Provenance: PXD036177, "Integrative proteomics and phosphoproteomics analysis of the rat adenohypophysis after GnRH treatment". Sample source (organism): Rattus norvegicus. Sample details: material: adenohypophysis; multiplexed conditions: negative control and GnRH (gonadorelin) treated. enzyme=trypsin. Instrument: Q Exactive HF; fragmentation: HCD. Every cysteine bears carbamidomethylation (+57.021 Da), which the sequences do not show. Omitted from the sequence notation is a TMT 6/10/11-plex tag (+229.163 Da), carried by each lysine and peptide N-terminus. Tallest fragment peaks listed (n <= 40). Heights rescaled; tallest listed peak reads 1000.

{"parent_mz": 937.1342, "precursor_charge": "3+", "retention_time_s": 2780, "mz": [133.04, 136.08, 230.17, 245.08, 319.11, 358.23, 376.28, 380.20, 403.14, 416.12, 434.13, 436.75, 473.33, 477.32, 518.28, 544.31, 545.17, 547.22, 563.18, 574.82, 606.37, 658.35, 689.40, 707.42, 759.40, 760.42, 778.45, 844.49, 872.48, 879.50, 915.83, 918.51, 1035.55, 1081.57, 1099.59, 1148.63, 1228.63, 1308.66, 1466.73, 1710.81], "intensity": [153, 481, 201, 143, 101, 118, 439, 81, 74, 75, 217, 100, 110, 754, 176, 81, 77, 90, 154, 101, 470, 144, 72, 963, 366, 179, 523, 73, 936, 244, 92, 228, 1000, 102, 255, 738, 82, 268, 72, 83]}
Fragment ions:
- y1, 376.28
- y2, 477.32
- y3, 606.37
- y4, 707.42
- y5, 778.45
- y6, 879.50
- y8, 1099.59
- y9, 1228.63
- b1, 358.23
- b2, 544.31
- b3, 658.35
- b4, 759.40
- b5, 872.48
- b6, 1035.55
- b7, 1148.63
- b8, 1308.66
- b10, 1466.73
- b12, 1710.81
- y4-H2O, 689.40
- y7-H2O, 918.51
- y8-H2O, 1081.57
- a5, 844.49
- internal DE, 245.08
- internal CGT, 319.11
- internal GTDE, 403.14
- internal CGTD, 434.13
- Imm-C(cam), 133.04
- Imm-Y, 136.08
- cleaved tag, 230.17
Assignment: QWNTLYLCGTDEYGTATETK
Assignment confidence: confident
Modified residues: only the fixed ones | Molecular formula: C118[13C]8H191N27[15N]2O41S | Precursor error: +4.5 ppm | Bonds covered: 17 of 19 | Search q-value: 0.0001 | Protein match: Methionine--tRNA ligase, cytoplasmic (Mars1, D3Z941) | Position in protein: 304-323 | Precursor neutral mass: 2808.381 Da | Stretches of unproven order: G9-T10, Y13-G14